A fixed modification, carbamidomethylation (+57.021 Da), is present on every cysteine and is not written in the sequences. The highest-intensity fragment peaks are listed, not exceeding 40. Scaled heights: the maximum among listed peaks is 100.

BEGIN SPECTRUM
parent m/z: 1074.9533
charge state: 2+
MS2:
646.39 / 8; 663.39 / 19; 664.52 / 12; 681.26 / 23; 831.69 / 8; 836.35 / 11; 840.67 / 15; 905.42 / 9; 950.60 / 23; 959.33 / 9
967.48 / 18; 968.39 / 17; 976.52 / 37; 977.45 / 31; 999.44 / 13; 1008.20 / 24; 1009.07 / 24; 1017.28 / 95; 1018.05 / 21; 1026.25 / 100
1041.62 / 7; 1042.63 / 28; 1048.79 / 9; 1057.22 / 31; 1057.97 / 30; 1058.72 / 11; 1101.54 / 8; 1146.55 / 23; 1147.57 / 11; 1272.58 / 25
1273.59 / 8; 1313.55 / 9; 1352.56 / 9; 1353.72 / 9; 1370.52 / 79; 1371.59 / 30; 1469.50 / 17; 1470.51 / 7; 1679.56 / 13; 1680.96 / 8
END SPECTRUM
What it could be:
- TNSS[+79.9663]PIVGS[+79.9663]PVNNNTWSSK: toss-up
- TNS[+79.9663]SPIVGS[+79.9663]PVNNNTWSSK: long shot
- T[+79.9663]NSSPIVGS[+79.9663]PVNNNTWSSK: long shot
Observed mass: 2147.892 Da
Fragment assignments, assuming the first:
681.26 b7-H3PO4
836.35 b8 or y7
840.67 y15++
905.42 b9-H3PO4
950.60 y8
967.48 y17++
1026.25 parent-H3PO4++
1101.54 b11-H3PO4
1146.55 y10
1147.57 y10 isotope
1272.58 y12-H3PO4
1273.59 y12-H3PO4 isotope
1313.55 y11
1352.56 y12-H2O
1353.72 y12-H2O isotope
1370.52 y12
1469.50 y13
1470.51 y13 isotope

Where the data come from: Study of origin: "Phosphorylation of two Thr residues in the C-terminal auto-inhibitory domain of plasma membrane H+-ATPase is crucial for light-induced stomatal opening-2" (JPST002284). Origin (species): Arabidopsis thaliana. Sample conditions: material: guard cell protoplasts; extract: phosphopeptide enrichment (HAMMOC titania). The peptides come from proteins digested with trypsin. Acquisition instrument: LTQ Orbitrap. MS2 resolution: low (0.5 m/z tolerance).